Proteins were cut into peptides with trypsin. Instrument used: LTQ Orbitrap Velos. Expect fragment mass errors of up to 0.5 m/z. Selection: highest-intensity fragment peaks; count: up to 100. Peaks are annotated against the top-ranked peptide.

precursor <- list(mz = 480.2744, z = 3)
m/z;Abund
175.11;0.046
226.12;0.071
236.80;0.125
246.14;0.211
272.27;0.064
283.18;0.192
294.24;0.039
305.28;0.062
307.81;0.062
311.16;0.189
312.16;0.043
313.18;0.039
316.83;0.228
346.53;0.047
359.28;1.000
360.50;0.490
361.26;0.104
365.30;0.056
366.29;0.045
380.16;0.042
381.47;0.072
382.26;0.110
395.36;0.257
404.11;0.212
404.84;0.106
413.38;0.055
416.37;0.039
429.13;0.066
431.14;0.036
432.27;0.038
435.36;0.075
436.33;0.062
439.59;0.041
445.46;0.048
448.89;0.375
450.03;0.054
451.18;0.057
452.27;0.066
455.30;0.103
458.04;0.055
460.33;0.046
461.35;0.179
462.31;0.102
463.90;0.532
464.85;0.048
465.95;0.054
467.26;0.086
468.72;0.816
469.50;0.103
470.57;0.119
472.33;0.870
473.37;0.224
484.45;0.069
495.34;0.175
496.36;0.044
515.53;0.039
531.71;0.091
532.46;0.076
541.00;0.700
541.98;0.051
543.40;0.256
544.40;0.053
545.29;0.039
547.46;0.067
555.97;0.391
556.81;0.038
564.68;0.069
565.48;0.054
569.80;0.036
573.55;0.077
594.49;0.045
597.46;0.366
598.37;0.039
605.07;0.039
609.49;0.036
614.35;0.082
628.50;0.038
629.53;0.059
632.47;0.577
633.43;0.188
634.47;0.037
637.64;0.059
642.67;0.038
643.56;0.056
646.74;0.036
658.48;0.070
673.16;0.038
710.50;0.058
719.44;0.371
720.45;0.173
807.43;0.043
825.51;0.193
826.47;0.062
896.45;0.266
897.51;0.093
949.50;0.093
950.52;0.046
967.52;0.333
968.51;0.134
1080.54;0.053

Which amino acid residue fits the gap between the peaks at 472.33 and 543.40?
A difference of 71.07 is observed; it matches alanine (A), residue mass 71.04.

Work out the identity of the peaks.
* 175.11 = y1 +R
* 246.14 = y2 +A
* 359.28 = y3 +I
* 472.33 = y4 +I
* 236.80 = y4++
* 543.40 = y5 +A
* 614.35 = y6 +A
* 365.30 = y7++ +D
* 710.50 = b7
* 896.45 = b9 +DA
* 448.89 = b9++
* 967.52 = b10 +A
* 1080.54 = b11 +I
* 541.00 = b11++
* 455.30 = y4-NH3
* 807.43 = b8-H2O
* 949.50 = b10-H2O
* 597.46 = b12++ or b6
* 825.51 = b8 or y8-NH3
* 473.37 = y4 isotope
* 544.40 = y5 isotope
* 897.51 = b9 isotope
* 950.52 = b10-H2O isotope
* 968.51 = b10 isotope

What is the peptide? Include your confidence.
VPLATDIDAAIIAR
Est. probability: 0.90
Alternative assignments: none close

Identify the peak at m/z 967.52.
Peak at m/z 967.52, assigned b10: the first 10 residues (VPLATDIDAA), charge 1+.

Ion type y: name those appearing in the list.
y1, y2, y3, y4, y5, y6 and y7.